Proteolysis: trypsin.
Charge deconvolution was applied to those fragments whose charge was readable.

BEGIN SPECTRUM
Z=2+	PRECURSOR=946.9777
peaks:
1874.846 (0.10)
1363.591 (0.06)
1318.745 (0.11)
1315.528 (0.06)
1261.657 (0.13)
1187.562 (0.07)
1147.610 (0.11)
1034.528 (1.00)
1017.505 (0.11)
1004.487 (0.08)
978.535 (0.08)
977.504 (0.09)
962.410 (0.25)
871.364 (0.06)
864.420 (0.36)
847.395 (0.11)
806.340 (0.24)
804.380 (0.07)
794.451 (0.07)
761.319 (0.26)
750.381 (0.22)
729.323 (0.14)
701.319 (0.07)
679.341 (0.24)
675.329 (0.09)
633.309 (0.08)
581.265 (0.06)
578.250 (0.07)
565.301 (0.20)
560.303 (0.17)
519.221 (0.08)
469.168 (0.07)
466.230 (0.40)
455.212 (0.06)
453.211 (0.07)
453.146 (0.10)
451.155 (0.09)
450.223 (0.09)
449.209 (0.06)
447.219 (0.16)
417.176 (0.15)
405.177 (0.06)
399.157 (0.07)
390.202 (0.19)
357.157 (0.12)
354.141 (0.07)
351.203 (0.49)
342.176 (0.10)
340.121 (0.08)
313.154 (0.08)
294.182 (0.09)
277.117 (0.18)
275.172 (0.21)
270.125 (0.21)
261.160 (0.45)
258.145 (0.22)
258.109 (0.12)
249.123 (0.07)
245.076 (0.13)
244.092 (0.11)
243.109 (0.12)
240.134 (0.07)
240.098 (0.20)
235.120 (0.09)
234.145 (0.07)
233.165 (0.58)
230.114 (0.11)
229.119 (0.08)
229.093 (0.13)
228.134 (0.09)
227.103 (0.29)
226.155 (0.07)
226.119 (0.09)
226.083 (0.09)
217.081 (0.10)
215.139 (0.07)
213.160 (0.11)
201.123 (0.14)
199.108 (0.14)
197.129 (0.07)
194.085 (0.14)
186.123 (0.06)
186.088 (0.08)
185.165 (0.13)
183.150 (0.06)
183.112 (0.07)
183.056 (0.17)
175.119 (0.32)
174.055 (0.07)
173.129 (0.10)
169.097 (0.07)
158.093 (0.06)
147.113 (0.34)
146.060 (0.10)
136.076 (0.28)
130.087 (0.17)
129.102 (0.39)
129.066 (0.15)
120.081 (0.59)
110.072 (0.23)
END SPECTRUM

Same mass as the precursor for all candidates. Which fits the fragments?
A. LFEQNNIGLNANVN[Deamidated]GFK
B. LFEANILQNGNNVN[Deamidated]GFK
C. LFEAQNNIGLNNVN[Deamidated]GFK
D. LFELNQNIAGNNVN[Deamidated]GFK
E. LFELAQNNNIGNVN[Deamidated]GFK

A, i.e. LFEQNNIGLNANVN[Deamidated]GFK. How many b and y ions does each candidate match? 14 for A, 8 for B, 8 for C, 9 for D and 8 for E.

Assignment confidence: confident
Peak annotations: {"120.081": "imm(F)", "129.102": "y(1)-H2O", "130.087": "y(1)-NH3", "147.113": "y(1)", "233.165": "a(2)", "261.160": "b(2)", "294.182": "y(2)", "342.176": "internal-NNI", "351.203": "y(3)", "390.202": "b(3)", "405.177": "internal-FEQ", "466.230": "y(4)", "519.221": "internal-FEQN", "565.301": "y(5)", "679.341": "y(6)", "729.323": "b(6)-NH3", "750.381": "y(7)", "847.395": "y(8)-NH3", "864.420": "y(8)", "977.504": "y(9)", "1017.505": "y(10)-NH3", "1034.528": "y(10)", "1147.610": "y(11)", "1261.657": "y(12)"}